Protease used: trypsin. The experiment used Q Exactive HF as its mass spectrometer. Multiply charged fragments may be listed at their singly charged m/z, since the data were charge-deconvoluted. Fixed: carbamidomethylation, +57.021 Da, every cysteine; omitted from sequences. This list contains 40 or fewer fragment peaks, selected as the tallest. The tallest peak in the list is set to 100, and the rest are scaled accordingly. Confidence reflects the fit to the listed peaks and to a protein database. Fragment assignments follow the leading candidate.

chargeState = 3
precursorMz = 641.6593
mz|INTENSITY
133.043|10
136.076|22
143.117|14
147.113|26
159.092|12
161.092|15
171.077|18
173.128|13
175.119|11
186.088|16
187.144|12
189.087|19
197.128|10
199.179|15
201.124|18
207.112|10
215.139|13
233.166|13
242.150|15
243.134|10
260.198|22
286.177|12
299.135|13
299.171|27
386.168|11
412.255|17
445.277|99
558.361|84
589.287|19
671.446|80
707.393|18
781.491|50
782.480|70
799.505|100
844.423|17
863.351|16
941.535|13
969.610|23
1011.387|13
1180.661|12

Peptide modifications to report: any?
No reportable modification.

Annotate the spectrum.
mz,ion
133.043,imm C(cam)
147.113,y1
161.092,a2
171.077,b2-H2O
186.088,internal GQ
189.087,b2
242.150,internal IQ
260.198,y2
299.135,b3-H2O
299.171,internal GIQ
386.168,b4-H2O
412.255,internal GIQL
445.277,y4
558.361,y5
671.446,y6
782.480,y7-NH3
799.505,y7
969.610,y9
1011.387,b9

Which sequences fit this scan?
STQSFENCGIQLLGQIK 99%